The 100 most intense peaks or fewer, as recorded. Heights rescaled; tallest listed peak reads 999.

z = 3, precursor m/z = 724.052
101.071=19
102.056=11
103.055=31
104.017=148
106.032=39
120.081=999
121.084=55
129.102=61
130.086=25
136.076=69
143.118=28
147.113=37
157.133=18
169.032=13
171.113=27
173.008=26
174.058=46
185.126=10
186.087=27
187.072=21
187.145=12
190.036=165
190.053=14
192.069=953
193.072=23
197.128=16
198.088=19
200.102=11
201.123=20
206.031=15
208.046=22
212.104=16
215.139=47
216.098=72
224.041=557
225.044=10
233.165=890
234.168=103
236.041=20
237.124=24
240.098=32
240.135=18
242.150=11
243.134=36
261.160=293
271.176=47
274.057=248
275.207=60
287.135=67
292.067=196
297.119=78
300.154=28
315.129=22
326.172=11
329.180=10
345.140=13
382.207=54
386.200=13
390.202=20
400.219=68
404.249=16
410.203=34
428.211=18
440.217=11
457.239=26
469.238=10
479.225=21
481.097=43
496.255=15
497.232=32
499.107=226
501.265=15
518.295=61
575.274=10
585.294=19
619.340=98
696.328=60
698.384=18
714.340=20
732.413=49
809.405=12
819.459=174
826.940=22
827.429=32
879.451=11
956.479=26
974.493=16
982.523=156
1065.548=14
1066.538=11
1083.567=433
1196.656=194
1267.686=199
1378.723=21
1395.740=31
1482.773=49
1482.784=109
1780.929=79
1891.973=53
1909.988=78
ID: FLEGAGLSQAITYSLTNEKK
How sure: 0.99
PTMs: none; Chemical formula: C97H156N24O32; Explained intensity: 60%; Backbone bonds with an ion: 17 of 19; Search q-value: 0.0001; Species: Bacillus subtilis
Interpreted peaks:
y1: 147.113
y2: 275.207
y3: 404.249
y4: 518.295
y5: 619.340
y6: 732.413
y7: 819.459
y8: 982.523
y9: 1083.567
y10: 1196.656
y11: 1267.686
y12: 1395.740
y12++: 698.384
y13: 1482.784
y15++: 826.940
y17: 1780.929
y18: 1909.988
b2: 261.160
b3: 390.202
b6: 575.274
b10: 974.493
y1-H2O: 129.102
y1-NH3: 130.086
y4-NH3: 501.265
y9-H2O: 1065.548
y9-NH3: 1066.538
y12-NH3: 1378.723
y18-H2O: 1891.973
b10-H2O: 956.479
a2: 233.165
internal GL-CO: 143.118
internal AI-CO: 157.133
internal GL: 171.113
internal AI: 185.126
internal GAG: 186.087
internal EG: 187.072
internal IT-CO: 187.145
internal IT-H2O: 197.128
internal SQ-H2O: 198.088
internal QA: 200.102
internal LS: 201.123
internal IT: 215.139
internal SQ: 216.098
internal AGL: 242.150
internal LE: 243.134
internal SQA: 287.135
internal LEG: 300.154
internal EGAG: 315.129
internal LSQ: 329.180
internal TNE: 345.140
internal LSQA: 400.219
immonium Q: 101.071
immonium E: 102.056
immonium F: 120.081
immonium Y: 136.076
immonium F isotope: 121.084
a2 isotope: 234.168

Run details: The sample material stems from Bacillus subtilis subsp. subtilis str. 168. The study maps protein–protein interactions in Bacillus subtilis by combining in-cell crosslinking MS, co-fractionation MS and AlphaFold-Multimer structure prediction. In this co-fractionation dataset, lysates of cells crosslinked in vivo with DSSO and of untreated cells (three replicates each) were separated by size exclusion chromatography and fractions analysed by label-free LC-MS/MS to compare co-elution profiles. Sample details: strain: 168. The sample was digested using trypsin. Tandem mass spectra were obtained on Q Exactive.